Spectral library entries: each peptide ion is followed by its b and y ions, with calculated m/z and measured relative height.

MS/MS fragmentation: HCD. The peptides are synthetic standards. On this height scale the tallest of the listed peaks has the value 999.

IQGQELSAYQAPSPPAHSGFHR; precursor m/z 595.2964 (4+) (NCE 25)
175.1190 10 y1
242.1499 30 b2
397.1998 80 y11(3+)
420.8793 10 y12(3+)
503.2543 240 y9(2+)
516.2678 20 y4
546.7703 50 y10(2+)
556.2725 20 b5
595.2967 999 y11(2+)
630.8152 160 y12(2+)
669.3566 30 b6
694.8445 50 y13(2+)
713.0118 20 y20(3+)
776.3762 20 y14(2+)
811.8948 10 y15(2+)
827.4258 80 b8
990.4891 20 b9
1005.5013 10 y9
1189.5861 20 y11

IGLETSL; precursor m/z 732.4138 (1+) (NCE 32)
132.1019 80 y1
171.1128 899 b2
219.1339 629 y2
284.1969 999 b3
320.1816 310 y3
413.2395 509 b4
449.2242 110 y4
514.2871 210 b5
562.3083 40 y5
601.3192 280 b6
619.3297 60 y6

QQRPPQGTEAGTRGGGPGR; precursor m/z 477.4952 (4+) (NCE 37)
165.1002 40 y3(2+)
175.1190 200 y1
304.1692 70 b5(2+)
329.1932 40 y3
368.1985 40 b6(2+)
386.2146 40 y4
407.7176 280 y9(2+)
413.2256 40 b3
443.2361 999 y5
498.9185 50 y16(3+)
500.2576 380 y6
507.7574 549 y11(2+)
550.9521 220 y17(3+)
558.2812 200 y12(2+)
575.7836 30 b11(2+)
578.2873 160 b18(3+)
586.7920 879 y13(2+)
593.6384 150 y18(3+)
607.3311 150 b5
650.8213 150 y14(2+)
699.3477 90 y15(2+)
747.8740 140 y16(2+)

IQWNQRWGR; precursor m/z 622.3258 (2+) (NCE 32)
175.1190 855 y1
232.1404 223 y2
242.1499 999 b2
351.6934 53 y5(2+)
408.7148 118 y6(2+)
418.2197 434 y3
428.2292 53 b3
501.7545 460 y7(2+)
565.7838 605 y8(2+)
574.3209 53 y4
702.3794 53 y5
816.4224 66 y6
826.4318 158 b6
1002.5016 184 y7
1012.5112 66 b7
1069.5326 237 b8

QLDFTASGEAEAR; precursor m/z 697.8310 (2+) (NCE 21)
175.1190 67 y1
246.1561 122 y2
357.1768 283 b3
375.1987 67 y3
446.2358 135 y4
504.2453 338 b4
519.7462 54 y10(2+)
575.2784 40 y5
577.2596 108 y11(2+)
605.2930 175 b5
632.2998 432 y6
676.3301 135 b6
719.3318 810 y7
763.3621 67 b7
790.3690 864 y8
891.4166 999 y9
949.4261 40 b9
1020.4633 54 b10
1038.4851 297 y10
1149.5059 54 b11
1153.5120 81 y11

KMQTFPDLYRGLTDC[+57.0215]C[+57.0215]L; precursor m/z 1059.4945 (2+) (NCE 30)
260.1427 240 b2
292.1326 290 y2
388.2013 519 b3
452.1632 380 y3
489.2490 300 b4
567.1901 30 y4
636.3174 999 b5
668.2379 90 y5
725.8792 50 b12(2+)
741.8394 90 y12(2+)
776.4030 80 b13(2+)
833.9165 460 b14(2+)
838.3433 80 y7
848.3971 250 b7
913.9318 120 b15(2+)
929.9268 70 y15(2+)
961.4811 80 b8
993.9471 270 b16(2+)
994.4445 390 y8
995.4470 70 y16(2+)
1157.5078 280 y9
1270.5918 470 y10
1280.6456 70 b10
1385.6188 90 y11
1482.6715 949 y12
1629.7400 50 y13

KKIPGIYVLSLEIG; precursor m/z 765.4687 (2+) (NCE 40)
189.1234 999 y2
257.1972 475 b2
370.2813 974 b3
400.7551 125 b7(2+)
450.2893 250 b8(2+)
506.8313 187 b9(2+)
524.3555 137 b5
550.3474 175 b10(2+)
637.4396 300 b6
671.4106 62 b12(2+)
800.5029 412 b7
899.5713 512 b8
1012.6553 150 b9
1099.6874 325 b10
1212.7715 87 b11
1341.8141 125 b12

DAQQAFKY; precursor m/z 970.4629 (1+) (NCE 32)
187.0713 200 b2
310.1761 400 y2
315.1299 599 b3
443.1885 599 b4
457.2445 260 y3
514.2256 999 b5
528.2817 220 y4
656.3402 100 y5
661.2940 160 b6
784.3988 60 y6
789.3890 30 b7
855.4359 100 y7

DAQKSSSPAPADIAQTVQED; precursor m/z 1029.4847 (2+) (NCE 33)
134.0448 895 y1
187.0713 333 b2
263.0874 187 y2
315.1299 603 b3
391.1460 958 y3
443.2249 229 b4
490.2144 166 y4
520.7540 83 b11(2+)
530.2569 437 b5
578.2675 291 b12(2+)
591.2620 146 y5
617.2889 354 b6
634.8095 208 b13(2+)
670.3281 166 b14(2+)
704.3210 624 b7
719.3206 146 y6
734.3574 42 b15(2+)
784.8812 125 b16(2+)
790.3577 83 y7
801.3737 62 b8
872.4108 999 b9
898.4447 42 b18(2+)
969.4636 83 b10
1040.5007 229 b11
1155.5277 770 b12
1186.5586 208 y11
1268.6117 375 b13
1339.6488 375 b14
1354.6486 166 y13
1441.6805 42 y14
1467.7074 146 b15
1568.7551 62 b16
1667.8235 104 b17

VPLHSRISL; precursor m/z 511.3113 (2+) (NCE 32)
110.0706 80 H immonium
132.1019 30 y1
197.1284 170 b2
219.1339 30 y2
310.2125 20 b3
345.7059 30 b6(2+)
356.7086 519 y6(2+)
413.2507 150 y7(2+)
445.7640 30 b8(2+)
447.2714 20 b4
461.7771 999 y8(2+)
488.3191 30 y4
575.3511 350 y5
690.4045 10 b6
712.4100 679 y6
825.4941 440 y7
922.5469 200 y8

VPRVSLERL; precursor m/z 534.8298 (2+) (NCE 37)
132.1019 150 y1
197.1284 110 b2
288.2030 370 y2
353.2296 300 b3
417.2456 100 y3
436.7693 160 y7(2+)
469.2825 519 b8(2+)
485.2956 529 y8(2+)
530.3297 90 y4
539.3300 180 b5
617.3617 629 y5
652.4141 360 b6
716.4301 879 y6
781.4567 999 b7
969.5840 40 y8

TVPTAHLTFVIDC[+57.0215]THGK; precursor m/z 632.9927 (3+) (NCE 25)
147.1128 10 y1
201.1234 200 b2
204.1343 10 y2
359.1529 10 y6(2+)
415.6949 20 y7(2+)
465.2291 10 y8(2+)
602.2715 30 y5
714.3586 30 y12(2+)
717.2985 70 y6
749.8772 40 y13(2+)
800.4011 30 y14(2+)
830.3825 70 y7
848.9274 999 y15(2+)
929.4509 20 y8
1076.5193 20 y9
1177.5670 40 y10
1290.6511 10 y11

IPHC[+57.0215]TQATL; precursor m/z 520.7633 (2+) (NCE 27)
132.1019 480 y1
211.1441 50 b2
233.1496 999 y2
304.1867 70 y3
348.2030 70 b3
369.1736 150 b6(2+)
404.6922 180 b7(2+)
455.2160 639 b8(2+)
508.2337 50 b4
609.2814 70 b5
737.3399 330 b6
808.3770 989 b7
830.3825 10 y7
909.4247 400 b8
927.4353 60 y8